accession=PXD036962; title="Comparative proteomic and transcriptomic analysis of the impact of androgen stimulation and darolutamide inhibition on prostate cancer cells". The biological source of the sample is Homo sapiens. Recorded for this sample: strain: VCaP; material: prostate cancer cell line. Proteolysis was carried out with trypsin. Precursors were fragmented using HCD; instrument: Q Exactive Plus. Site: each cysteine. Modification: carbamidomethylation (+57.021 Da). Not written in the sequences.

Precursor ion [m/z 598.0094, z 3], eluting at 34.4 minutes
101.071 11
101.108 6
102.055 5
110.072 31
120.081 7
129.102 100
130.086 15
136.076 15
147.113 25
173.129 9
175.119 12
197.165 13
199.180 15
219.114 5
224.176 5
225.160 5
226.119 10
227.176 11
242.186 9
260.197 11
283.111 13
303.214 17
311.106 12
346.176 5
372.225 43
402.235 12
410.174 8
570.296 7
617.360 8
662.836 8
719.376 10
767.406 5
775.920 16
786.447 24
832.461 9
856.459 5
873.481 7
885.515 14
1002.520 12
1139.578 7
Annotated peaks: 147.113 = y1+ +K, 260.197 = y2+ +L, 617.360 = y5+ +TQQ, 873.481 = y7+ +QQ, 1002.520 = y8+ +E, 1139.578 = y9+ +H, 570.296 = y9++, 662.836 = y11++ +NA, 719.376 = y12++ +I, 775.920 = y13++ +L, 832.461 = y14++ +L, 242.186 = b2+ +KL, 129.102 = y1-H2O+, 130.086 = y1-NH3+, 856.459 = y7-NH3+, 767.406 = y13-NH3++, 224.176 = b2-H2O+, 225.160 = b2-NH3+, 101.108 = a1+, 101.071 = immonium Q, 102.055 = immonium E, 110.072 = immonium H
Assignment: KLLINAHEQQTQQLK (near certain)
Chemical formula: C78H134N24O24
Monoisotopic mass: 1791.0003 Da
Precursor mass error: +3.4 ppm
Bond coverage: 10 of 14
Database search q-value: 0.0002
Protein: 1-phosphatidylinositol 4,5-bisphosphate phosphodiesterase beta-4 (PLCB4, Q15147)
Location: 1052-1066
Organism: Homo sapiens
Observed mass: 1791.006 Da